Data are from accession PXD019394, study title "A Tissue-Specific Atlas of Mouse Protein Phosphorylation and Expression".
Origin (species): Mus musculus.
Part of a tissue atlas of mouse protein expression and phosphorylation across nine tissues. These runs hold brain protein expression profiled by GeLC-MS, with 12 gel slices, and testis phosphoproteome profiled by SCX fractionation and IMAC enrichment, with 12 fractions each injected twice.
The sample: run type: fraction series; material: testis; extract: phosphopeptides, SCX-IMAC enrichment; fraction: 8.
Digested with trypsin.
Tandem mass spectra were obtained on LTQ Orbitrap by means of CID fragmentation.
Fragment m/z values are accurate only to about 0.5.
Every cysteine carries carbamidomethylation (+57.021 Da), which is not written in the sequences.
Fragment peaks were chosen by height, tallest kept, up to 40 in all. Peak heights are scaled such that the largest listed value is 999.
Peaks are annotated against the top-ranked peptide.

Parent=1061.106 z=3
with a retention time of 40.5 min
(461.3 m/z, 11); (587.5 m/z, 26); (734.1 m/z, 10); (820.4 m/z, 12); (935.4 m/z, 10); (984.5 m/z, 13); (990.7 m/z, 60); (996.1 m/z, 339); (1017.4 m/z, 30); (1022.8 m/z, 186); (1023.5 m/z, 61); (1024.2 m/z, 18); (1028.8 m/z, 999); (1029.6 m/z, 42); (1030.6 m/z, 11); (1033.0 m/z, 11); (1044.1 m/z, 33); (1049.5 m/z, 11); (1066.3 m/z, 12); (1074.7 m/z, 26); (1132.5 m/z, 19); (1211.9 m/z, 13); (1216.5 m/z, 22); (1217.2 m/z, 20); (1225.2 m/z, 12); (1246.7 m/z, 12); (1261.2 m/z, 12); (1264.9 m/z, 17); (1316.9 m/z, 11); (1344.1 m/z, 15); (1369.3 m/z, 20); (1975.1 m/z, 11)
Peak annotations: 1017.4 is y9, 587.5 is y10(2+) +R, 1022.8 is y25(3+), 990.7 is y25-H3PO4(3+), 820.4 is b7-H3PO4, 935.4 is b8-H3PO4, 996.1 is b16-H2O(2+), 1028.8 is parent-H3PO4(3+)
Plausible peptides:
- NVRS(ph)DVS(ph)DQEEDEESERCPVSINLSK (85%)
Modifications: phosphorylation on S4 and phosphorylation on S7
Theoretical neutral mass: 3180.2956 Da
Matched intensity: 79%
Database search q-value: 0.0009
Organism: Mus musculus
Order not shown by the fragments: V2-E16, C18-K26